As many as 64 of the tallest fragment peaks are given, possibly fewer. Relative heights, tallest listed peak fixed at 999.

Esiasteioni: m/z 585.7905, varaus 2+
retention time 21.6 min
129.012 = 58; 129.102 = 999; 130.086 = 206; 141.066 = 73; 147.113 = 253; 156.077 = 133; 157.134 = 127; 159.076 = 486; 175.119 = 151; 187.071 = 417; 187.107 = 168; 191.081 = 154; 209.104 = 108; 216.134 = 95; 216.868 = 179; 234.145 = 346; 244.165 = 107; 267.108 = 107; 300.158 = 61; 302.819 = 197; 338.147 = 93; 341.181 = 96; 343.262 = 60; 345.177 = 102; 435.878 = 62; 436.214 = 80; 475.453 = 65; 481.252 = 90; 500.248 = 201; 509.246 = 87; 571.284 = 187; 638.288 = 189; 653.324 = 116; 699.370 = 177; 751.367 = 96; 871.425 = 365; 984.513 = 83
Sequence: DALGDKAHESK, 99%
Elemental formula: C48H79N15O19
Mass error: -1.0 ppm
Backbone bonds with an ion: 7 of 10
Source protein: Glucose-repressible gene protein (ALT_7230, A0AAN5YLY5)
Interpreted peaks: 129.102 is y1-H2O, 130.086 is y1-NH3, 147.113 is y1, 159.076 is a2, 187.071 is b2, 209.104 is int(AH), 216.134 is y2-H2O, 234.145 is y2, 267.108 is int(HE), 300.158 is b3, 338.147 is int(AHE), 345.177 is y3-H2O, 436.214 is y8++, 500.248 is y4, 571.284 is y5, 653.324 is b7-H2O, 699.370 is y6, 871.425 is y8, 984.513 is y9

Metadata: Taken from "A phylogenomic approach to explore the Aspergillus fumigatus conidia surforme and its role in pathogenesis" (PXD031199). Trypsin shaving of 1e9 conidia for 5 min at 37 C, filtered, acidified, dried; nanoLC (C18, 90 min gradient) on Q Exactive HF, Top15 DDA, positive mode. Experimental condition: material: conidial surface peptides (trypsin shaving); medium: potato dextrose agar. Proteins were cut into peptides with trypsin. The mass spectrometer used for acquisition was Q Exactive HF.